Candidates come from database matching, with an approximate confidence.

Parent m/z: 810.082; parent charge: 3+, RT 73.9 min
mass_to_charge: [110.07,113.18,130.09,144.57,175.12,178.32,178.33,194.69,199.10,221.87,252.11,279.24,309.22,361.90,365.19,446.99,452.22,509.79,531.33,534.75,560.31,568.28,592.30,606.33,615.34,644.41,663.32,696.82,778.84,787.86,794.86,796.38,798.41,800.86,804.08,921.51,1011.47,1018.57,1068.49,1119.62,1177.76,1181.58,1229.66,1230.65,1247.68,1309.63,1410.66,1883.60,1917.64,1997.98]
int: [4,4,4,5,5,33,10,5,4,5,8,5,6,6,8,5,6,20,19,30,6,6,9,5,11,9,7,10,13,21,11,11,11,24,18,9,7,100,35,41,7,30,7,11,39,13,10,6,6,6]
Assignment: HNISWGTTNGIQTPNYIGSLVR 0.99
Modified residues: none
Molecular formula: C107H166N32O33
Calculated monoisotopic mass: 2427.2295 Da
Explained intensity: 68%
Bond coverage: 13 of 21
Neutral mass: 2427.224 Da
Identified fragments:
- 110.07: imm. H
- 175.12: y1
- 252.11: b2
- 365.19: b3
- 452.22: b4
- 509.79: y9 2+
- 531.33: y5
- 534.75: b10 2+
- 560.31: y10 2+
- 615.34: y11-H2O 2+
- 644.41: y6
- 696.82: b13-H2O 2+
- 796.38: b7
- 804.08: prec-H2O 3+
- 921.51: y8
- 1011.47: b9
- 1018.57: y9
- 1068.49: b10
- 1119.62: y10
- 1181.58: b11
- 1229.66: y11-H2O
- 1230.65: y11-NH3
- 1247.68: y11
- 1309.63: b12
- 1410.66: b13

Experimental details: The study covers Yarrowia lipolytica and Rhodotorula toruloides. Recorded for this sample: strain: IFO0880; material: cells; method: label-free data-dependent acquisition, Orbitrap Fusion Lumos. The peptides come from proteins digested with trypsin. Method used for fragmentation: HCD.